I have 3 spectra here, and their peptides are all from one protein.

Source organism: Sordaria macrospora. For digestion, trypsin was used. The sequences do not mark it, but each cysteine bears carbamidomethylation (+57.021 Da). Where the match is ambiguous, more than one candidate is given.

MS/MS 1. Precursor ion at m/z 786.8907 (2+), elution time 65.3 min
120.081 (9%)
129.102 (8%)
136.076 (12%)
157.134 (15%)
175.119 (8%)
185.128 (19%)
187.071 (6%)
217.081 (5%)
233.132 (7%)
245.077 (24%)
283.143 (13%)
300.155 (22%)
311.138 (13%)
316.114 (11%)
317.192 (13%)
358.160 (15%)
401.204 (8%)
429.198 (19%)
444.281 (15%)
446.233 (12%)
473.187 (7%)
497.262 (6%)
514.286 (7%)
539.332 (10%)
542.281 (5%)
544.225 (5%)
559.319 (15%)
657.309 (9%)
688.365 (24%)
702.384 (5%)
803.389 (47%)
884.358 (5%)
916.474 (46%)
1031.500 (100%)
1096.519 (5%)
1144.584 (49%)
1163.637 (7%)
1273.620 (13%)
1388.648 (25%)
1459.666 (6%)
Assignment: LADELDLDEIEAAR - high
Fragment ions: y1 at 175.12, y3 at 317.19, y4 at 446.23, y5 at 559.32, y6 at 688.37, y7 at 803.39, y8 at 916.47, y9 at 1031.50, y10 at 1144.58, y11 at 1273.62, y12 at 1388.65, b2 at 185.13, b3 at 300.16, b4 at 429.20, b5 at 542.28, b6 at 657.31, a2 at 157.13, a4 at 401.20, a5 at 514.29, internal-AD at 187.07, internal-DE-CO at 217.08, internal-DE at 245.08, internal-ADE at 316.11, internal-DEL at 358.16, internal-DELD at 473.19

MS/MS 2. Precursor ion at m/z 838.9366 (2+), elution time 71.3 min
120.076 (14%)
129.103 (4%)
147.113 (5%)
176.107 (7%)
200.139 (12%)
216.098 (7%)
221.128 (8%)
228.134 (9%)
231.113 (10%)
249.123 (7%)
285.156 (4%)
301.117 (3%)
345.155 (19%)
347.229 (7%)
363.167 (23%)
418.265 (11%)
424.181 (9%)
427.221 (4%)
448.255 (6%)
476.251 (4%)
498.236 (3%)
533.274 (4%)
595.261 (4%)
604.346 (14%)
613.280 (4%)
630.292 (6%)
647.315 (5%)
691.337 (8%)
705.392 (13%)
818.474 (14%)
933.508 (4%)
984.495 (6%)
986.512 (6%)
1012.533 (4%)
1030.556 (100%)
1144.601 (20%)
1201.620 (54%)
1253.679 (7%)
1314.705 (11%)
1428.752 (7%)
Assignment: FTNLGNPDLTWASLK - high
Fragment ions: y1 at 147.11, y3 at 347.23, y4 at 418.27, y5 at 604.35, y6 at 705.39, y7 at 818.47, y8 at 933.51, y9 at 1030.56, y10 at 1144.60, y11 at 1201.62, y12 at 1314.71, y13 at 1428.75, b2 at 249.12, b3 at 363.17, b4 at 476.25, b5 at 533.27, b6 at 647.32, y1-H2O at 129.10, b2-H2O at 231.11, b3-H2O at 345.16, b6-NH3 at 630.29, a2 at 221.13, a4 at 448.26, internal-NL-CO at 200.14, internal-TN at 216.10, internal-NL at 228.13, internal-NLG at 285.16, internal-PDLT at 427.22

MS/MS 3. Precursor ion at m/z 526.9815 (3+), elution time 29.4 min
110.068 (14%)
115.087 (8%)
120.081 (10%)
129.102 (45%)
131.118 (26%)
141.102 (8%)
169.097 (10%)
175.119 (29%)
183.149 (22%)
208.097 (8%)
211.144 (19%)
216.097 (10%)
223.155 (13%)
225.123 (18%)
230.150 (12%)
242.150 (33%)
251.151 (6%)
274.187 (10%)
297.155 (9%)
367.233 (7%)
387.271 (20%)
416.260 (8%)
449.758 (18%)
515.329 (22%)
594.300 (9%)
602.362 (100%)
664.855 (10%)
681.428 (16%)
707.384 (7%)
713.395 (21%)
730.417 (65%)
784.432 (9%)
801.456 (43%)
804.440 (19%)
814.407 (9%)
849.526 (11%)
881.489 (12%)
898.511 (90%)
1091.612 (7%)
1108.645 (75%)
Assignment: LQTKPLPAQSQLVR - high
Fragment ions: y1 at 175.12, y2 at 274.19, y3 at 387.27, y4 at 515.33, y5 at 602.36, y6 at 730.42, y7 at 801.46, y8 at 898.51, y8^2 at 449.76, y10 at 1108.65, b2 at 242.15, b6 at 681.43, b8 at 849.53, y6-NH3 at 713.40, y7-NH3 at 784.43, y8-NH3 at 881.49, y10-NH3 at 1091.61, b2-NH3 at 225.12, b8-H2O^2 at 416.26, internal-PA-CO at 141.10, internal-PA at 169.10, internal-PL-CO at 183.15, internal-PL at 211.14, internal-QS at 216.10, internal-TK at 230.15, internal-PAQ at 297.16

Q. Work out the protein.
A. Nucleoporin (SMACR_06686, A0A8S8ZEC8).